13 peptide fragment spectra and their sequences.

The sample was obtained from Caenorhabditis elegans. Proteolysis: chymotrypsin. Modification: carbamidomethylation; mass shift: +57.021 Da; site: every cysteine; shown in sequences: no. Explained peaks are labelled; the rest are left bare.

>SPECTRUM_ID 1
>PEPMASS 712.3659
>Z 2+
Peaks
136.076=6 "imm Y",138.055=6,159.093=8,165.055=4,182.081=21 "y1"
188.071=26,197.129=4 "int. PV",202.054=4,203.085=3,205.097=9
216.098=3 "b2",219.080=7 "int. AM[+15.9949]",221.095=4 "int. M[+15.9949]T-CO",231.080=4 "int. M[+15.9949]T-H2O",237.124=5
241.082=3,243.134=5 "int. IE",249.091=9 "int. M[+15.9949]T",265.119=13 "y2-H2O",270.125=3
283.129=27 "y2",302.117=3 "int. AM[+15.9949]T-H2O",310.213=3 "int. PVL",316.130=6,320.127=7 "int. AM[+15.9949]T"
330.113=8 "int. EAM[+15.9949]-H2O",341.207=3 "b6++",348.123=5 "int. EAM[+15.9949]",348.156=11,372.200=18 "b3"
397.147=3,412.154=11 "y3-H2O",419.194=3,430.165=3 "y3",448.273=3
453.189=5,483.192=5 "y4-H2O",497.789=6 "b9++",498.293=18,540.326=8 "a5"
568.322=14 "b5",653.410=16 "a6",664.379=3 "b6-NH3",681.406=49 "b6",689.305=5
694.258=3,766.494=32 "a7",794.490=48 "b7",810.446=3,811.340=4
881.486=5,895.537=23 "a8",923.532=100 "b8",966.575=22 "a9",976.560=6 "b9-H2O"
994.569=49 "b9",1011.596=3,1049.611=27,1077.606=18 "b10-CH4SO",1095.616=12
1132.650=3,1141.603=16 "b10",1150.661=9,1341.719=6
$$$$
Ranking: {"TNRPVLIEAM[+15.9949]TY": "99%"}
Elemental formula: C62H102N16O20S
Monoisotopic mass: 1422.7177 Da
Share of listed intensity explained: 74%
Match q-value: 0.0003

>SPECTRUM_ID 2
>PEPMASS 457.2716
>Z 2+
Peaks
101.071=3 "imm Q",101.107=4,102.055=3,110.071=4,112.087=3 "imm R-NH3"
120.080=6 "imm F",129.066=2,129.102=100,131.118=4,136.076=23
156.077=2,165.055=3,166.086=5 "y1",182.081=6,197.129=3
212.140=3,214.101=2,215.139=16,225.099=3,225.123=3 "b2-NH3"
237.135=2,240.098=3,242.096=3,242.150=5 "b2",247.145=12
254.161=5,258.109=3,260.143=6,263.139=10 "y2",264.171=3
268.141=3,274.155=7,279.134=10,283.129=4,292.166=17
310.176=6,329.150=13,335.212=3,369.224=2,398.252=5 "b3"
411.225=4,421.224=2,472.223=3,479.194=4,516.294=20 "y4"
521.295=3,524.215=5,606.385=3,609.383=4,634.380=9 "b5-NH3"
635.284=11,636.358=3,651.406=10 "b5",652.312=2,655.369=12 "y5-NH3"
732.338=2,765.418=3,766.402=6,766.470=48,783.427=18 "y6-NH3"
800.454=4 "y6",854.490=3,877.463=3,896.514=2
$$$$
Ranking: {"IQRPRPF": "99%"}
Elemental formula: C42H68N14O9
Monoisotopic mass: 912.5294 Da
Share of listed intensity explained: 22%
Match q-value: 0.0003

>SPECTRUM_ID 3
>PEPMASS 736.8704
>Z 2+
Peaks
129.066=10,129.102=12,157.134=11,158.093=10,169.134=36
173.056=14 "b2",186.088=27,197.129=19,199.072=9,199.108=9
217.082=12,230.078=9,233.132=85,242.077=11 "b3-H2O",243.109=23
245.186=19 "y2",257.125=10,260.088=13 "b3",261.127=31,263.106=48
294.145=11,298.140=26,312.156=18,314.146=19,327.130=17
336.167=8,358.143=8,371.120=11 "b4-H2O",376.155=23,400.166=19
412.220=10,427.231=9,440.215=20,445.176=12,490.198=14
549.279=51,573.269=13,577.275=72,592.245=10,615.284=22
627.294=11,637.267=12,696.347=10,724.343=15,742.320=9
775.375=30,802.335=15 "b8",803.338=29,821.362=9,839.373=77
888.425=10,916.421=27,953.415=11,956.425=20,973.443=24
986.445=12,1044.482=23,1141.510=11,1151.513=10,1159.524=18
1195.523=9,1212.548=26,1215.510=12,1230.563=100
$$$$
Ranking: {"DGSENKGNLGANAIL": "90%"}
Elemental formula: C60H101N19O24
Monoisotopic mass: 1471.7267 Da
Share of listed intensity explained: 6%
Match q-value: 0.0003

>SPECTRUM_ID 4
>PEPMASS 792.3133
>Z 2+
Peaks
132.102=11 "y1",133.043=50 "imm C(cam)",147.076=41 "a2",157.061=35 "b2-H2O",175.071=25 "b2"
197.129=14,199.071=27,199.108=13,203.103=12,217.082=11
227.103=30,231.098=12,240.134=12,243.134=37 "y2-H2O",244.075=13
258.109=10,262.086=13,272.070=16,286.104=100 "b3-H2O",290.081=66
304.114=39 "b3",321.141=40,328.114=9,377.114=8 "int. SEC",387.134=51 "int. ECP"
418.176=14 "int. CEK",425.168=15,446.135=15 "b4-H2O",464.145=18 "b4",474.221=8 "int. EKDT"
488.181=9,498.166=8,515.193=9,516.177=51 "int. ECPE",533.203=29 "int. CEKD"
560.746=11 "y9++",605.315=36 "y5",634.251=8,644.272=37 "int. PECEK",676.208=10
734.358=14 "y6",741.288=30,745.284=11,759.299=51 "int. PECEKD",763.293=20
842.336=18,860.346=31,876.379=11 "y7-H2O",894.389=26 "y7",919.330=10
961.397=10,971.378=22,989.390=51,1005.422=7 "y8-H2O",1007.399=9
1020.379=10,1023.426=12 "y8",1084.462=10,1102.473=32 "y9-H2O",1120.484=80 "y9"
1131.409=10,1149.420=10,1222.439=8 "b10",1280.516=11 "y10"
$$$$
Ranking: {"SSECPECEKDTEL": "99%"}
Elemental formula: C61H98N16O29S2
Monoisotopic mass: 1582.6127 Da
Share of listed intensity explained: 59%
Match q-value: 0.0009

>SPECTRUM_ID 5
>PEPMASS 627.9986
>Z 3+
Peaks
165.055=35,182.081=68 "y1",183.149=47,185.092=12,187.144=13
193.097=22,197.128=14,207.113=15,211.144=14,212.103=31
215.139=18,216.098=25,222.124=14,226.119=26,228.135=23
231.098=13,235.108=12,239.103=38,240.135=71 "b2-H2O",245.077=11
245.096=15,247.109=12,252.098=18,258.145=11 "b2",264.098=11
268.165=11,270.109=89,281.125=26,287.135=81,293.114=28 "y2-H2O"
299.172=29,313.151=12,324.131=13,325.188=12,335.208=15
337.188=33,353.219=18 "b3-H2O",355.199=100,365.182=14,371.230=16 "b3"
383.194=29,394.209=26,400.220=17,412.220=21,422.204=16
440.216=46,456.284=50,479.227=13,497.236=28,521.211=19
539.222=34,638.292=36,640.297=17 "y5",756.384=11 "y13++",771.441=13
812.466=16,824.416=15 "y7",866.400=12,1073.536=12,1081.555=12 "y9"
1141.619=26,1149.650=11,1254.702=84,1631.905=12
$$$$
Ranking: {"EKLTETVKEAISNKEY": "90%"}
Elemental formula: C82H136N20O30
Monoisotopic mass: 1880.9731 Da
Share of listed intensity explained: 16%
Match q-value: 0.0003

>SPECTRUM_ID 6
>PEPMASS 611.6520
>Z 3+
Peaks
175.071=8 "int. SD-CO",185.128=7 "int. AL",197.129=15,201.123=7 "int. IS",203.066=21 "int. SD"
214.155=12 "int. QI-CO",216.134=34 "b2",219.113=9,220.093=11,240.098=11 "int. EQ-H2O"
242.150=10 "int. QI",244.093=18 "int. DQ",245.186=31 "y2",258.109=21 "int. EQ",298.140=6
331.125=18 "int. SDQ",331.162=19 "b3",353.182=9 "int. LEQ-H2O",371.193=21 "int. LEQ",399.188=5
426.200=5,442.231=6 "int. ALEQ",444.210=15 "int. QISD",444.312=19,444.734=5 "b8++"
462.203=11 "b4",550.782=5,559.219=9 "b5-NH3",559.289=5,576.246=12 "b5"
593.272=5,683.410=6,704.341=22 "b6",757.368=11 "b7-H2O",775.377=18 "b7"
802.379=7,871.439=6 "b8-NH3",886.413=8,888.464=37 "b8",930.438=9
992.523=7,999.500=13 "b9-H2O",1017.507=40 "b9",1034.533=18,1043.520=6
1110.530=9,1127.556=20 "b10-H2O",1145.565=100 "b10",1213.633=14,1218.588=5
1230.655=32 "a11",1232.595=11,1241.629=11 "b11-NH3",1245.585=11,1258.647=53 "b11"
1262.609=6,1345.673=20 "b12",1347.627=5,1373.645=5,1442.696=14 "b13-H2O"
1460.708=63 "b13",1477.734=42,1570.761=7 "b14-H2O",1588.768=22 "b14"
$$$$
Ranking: {"SKDMNKALEQISDQLL": "99%"}
Elemental formula: C77H133N21O28S
Monoisotopic mass: 1831.9350 Da
Share of listed intensity explained: 76%
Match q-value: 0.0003

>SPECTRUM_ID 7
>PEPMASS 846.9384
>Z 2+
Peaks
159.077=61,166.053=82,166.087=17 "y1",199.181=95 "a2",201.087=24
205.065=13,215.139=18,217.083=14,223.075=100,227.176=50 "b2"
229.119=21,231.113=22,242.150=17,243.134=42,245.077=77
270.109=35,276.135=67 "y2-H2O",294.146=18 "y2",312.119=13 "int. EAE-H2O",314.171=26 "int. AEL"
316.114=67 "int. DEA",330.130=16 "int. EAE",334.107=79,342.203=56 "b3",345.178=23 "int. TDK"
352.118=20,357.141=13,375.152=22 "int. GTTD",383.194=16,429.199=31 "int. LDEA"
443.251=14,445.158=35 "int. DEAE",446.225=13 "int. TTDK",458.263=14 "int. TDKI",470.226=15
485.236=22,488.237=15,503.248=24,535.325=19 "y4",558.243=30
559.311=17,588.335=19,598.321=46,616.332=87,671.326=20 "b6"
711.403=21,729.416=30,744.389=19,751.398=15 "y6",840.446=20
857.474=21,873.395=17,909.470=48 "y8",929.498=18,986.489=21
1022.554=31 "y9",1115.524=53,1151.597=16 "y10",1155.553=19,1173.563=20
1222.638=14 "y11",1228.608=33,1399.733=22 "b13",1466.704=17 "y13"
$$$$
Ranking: {"LLDEAELGTTDKIQF": "99%"}
Elemental formula: C75H121N17O27
Monoisotopic mass: 1691.8618 Da
Share of listed intensity explained: 38%
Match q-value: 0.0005

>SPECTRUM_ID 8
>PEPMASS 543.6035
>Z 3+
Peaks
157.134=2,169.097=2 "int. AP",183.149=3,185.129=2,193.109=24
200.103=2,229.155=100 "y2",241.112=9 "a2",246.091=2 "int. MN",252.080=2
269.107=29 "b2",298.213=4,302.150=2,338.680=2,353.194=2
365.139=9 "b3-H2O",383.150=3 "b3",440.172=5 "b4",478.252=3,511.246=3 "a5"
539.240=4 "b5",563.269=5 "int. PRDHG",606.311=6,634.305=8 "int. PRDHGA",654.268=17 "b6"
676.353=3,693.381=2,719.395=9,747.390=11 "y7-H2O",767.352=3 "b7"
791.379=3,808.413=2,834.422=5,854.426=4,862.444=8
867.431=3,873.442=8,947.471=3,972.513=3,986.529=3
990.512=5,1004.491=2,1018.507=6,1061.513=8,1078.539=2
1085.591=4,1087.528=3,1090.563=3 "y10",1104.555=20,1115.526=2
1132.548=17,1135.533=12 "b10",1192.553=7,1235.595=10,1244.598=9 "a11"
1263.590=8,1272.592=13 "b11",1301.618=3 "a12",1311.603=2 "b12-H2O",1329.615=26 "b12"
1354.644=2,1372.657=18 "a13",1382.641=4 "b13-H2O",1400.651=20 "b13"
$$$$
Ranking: {"HMNGVDIPRDHGAPL": "99%"}
Elemental formula: C69H109N23O21S
Monoisotopic mass: 1627.7889 Da
Share of listed intensity explained: 61%
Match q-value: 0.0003

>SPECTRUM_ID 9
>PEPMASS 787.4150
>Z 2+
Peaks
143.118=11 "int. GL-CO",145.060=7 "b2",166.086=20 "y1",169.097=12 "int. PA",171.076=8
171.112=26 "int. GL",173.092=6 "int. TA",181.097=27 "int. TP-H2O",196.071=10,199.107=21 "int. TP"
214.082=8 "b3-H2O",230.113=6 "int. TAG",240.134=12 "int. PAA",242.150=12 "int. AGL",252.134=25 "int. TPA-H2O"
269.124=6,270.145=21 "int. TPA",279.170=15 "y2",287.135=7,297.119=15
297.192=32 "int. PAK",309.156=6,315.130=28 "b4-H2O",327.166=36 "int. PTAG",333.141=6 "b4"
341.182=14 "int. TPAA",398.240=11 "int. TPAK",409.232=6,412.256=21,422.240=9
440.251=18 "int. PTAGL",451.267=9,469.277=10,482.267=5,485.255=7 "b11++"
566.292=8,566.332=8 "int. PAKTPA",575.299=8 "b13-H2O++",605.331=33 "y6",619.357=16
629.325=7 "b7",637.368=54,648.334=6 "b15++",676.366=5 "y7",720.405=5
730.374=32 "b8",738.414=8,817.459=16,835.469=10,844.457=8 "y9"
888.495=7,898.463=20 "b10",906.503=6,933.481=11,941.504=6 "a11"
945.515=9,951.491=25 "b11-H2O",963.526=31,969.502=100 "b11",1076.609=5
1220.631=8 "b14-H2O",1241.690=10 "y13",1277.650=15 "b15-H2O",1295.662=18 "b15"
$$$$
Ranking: {"GSSTPAKTPAAPTAGLF": "99%"}
Elemental formula: C70H112N18O23
Monoisotopic mass: 1572.8148 Da
Share of listed intensity explained: 70%
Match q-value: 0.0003

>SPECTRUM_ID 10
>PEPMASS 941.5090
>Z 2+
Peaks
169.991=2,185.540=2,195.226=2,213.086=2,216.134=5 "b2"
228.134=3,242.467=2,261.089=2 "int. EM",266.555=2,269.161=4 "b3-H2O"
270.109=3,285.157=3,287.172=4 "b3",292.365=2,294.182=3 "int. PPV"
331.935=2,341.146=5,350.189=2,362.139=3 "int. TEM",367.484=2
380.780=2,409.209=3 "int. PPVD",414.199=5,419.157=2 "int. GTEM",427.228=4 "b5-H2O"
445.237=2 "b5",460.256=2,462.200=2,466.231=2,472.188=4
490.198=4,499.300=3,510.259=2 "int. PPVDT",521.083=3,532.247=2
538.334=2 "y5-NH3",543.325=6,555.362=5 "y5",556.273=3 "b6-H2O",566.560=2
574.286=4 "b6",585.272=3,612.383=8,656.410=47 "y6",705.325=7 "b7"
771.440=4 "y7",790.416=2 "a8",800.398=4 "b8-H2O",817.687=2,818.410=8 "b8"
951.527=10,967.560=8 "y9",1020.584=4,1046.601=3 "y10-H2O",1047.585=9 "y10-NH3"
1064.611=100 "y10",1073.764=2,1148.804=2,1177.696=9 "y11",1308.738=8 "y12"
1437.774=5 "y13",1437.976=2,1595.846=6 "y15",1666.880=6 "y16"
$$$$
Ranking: {"SKAGTEMIPPVDTPIGRL": "99%"}
Elemental formula: C82H140N22O26S
Monoisotopic mass: 1881.0030 Da
Share of listed intensity explained: 72%
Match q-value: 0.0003

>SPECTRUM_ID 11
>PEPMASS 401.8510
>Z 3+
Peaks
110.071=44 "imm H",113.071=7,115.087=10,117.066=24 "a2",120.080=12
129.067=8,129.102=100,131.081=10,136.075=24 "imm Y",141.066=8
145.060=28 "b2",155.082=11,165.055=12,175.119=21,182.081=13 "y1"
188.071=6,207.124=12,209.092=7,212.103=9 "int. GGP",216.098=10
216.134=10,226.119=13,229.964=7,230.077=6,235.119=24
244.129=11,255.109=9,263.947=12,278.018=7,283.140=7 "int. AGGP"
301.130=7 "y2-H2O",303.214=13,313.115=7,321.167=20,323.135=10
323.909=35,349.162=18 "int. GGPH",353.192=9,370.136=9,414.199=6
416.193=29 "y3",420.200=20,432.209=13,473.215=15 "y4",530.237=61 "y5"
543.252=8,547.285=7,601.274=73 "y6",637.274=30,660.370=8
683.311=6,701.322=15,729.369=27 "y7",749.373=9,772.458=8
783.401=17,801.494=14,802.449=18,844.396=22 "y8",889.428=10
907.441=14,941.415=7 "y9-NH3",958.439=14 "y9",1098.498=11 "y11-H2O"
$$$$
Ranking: {"SGTNDKAGGPHY": "99%"}
Elemental formula: C50H74N16O19
Monoisotopic mass: 1202.5316 Da
Share of listed intensity explained: 40%
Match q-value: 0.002

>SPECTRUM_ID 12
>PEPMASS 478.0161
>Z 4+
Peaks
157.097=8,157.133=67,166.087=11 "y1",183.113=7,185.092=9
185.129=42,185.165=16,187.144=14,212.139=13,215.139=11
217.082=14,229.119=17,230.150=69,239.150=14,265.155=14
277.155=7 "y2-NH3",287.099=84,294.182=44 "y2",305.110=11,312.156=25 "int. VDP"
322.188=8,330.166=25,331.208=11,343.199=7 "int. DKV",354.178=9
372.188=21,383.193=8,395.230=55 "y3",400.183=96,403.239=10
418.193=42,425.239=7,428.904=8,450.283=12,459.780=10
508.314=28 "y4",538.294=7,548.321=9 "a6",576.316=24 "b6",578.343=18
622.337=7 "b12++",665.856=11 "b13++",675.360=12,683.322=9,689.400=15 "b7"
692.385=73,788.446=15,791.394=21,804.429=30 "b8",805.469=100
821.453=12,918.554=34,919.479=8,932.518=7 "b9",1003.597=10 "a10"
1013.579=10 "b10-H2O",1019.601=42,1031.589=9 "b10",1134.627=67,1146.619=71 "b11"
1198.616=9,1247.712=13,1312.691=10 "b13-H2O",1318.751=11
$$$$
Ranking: {"AGVKGYLDKVDPSAITKF": "99%"}
Elemental formula: C88H141N21O26
Monoisotopic mass: 1908.0357 Da
Share of listed intensity explained: 26%
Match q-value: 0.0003

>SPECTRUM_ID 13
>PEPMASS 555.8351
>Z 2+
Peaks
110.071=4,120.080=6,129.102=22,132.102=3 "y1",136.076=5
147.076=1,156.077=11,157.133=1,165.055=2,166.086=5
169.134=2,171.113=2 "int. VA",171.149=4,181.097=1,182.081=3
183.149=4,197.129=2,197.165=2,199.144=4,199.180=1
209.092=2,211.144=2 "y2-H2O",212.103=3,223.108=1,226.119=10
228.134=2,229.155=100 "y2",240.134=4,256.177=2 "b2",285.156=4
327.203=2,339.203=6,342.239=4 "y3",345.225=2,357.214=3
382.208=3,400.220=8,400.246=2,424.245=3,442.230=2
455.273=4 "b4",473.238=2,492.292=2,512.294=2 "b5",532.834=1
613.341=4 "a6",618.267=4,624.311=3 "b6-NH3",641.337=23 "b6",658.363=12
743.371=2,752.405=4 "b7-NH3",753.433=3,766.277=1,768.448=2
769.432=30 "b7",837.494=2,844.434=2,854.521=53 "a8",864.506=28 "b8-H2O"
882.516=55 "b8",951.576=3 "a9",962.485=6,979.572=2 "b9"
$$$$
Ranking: {"RVAQGEKLPL": "99%"}
Elemental formula: C49H87N15O14
Monoisotopic mass: 1109.6557 Da
Share of listed intensity explained: 65%
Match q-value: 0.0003